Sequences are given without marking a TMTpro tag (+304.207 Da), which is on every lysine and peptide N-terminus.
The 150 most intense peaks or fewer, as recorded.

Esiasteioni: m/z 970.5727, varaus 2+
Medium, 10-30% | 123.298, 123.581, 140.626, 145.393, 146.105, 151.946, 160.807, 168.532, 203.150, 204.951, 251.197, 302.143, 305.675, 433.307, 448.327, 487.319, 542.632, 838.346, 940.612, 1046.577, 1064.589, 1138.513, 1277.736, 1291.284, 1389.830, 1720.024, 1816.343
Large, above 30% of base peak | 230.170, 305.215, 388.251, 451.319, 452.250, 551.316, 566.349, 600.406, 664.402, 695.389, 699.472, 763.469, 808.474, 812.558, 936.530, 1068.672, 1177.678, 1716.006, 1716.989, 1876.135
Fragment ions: y1 +K at 451.319; y2 +D at 566.349; y3 +E at 695.389; y4 +L at 808.474; y5 +Q at 936.530; y6 +Q at 1064.589; y7 +L at 1177.678; y9 +LV at 1389.830; b1 +M[+15.9949] at 452.250; b2 +V at 551.316; b3 +L at 664.402; b4 +V at 763.469; y1-H2O at 433.307; y6-H2O at 1046.577; b2-CH4SO at 487.319; b3-CH4SO at 600.406; b4-CH4SO at 699.472; b5-CH4SO at 812.558; b6-CH4SO at 940.612; b7-CH4SO at 1068.672; cleaved tag at 305.215
Putative peptide: M[+15.9949]VLVLQQLEDK (0.99)
Modifications: oxidation on M1
Molecular formula: C74[13C]14H152N16[15N]4O25S
Calculated monoisotopic mass: 1939.1309 Da
Error: -0.0 ppm
Intensity explained: 59%
Bonds covered: 10 of 10
From protein: Glutathione S-transferase theta-2 (Gstt2, Q61133)
Position in protein: 139-149
Organism: Mus musculus

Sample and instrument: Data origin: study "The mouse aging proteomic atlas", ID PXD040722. The sample was obtained from Mus musculus. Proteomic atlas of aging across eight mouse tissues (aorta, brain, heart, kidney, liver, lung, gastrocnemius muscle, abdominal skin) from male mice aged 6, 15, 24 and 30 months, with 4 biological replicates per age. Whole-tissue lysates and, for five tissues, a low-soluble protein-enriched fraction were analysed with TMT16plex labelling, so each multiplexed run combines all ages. Recorded for this sample: strain: C57BL/6J; genotype: wild type; mixed in run: ages 6, 15, 24 and 30 months. Digestion protease: trypsin. Measurements were performed with Orbitrap Fusion Lumos as the instrument.